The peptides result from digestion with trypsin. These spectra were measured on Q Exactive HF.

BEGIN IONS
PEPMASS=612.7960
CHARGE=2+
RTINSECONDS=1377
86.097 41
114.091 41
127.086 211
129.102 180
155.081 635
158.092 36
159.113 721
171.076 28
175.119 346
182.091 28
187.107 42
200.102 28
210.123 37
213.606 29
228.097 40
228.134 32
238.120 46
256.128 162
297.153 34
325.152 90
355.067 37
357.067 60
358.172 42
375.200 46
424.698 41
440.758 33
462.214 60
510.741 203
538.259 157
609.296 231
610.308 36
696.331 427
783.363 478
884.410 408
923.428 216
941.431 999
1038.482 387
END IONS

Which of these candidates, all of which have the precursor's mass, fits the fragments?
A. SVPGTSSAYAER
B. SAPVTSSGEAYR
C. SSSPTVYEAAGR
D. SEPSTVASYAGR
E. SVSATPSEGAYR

SVPGTSSAYAER, labeled A. Matched b and y ions by option: 10 for A, 3 for B, 1 for C, 1 for D and 3 for E.

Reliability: 0.99
Fragment ions: y9 at 941.431, a2 at 159.113, int PG at 155.081, y7 at 783.363, y6 at 696.331, y8 at 884.410, y10 at 1038.482, y1 at 175.119, y5 at 609.296, y9-H2O at 923.428, int PG-CO at 127.086, y10-H2O 2+ at 510.741, int PGT at 256.128, y4 at 538.259, y9-H2O 2+ at 462.214, y3 at 375.200, int PGT-H2O at 238.120, b2 at 187.107, y3-NH3 at 358.172, y1-NH3 at 158.092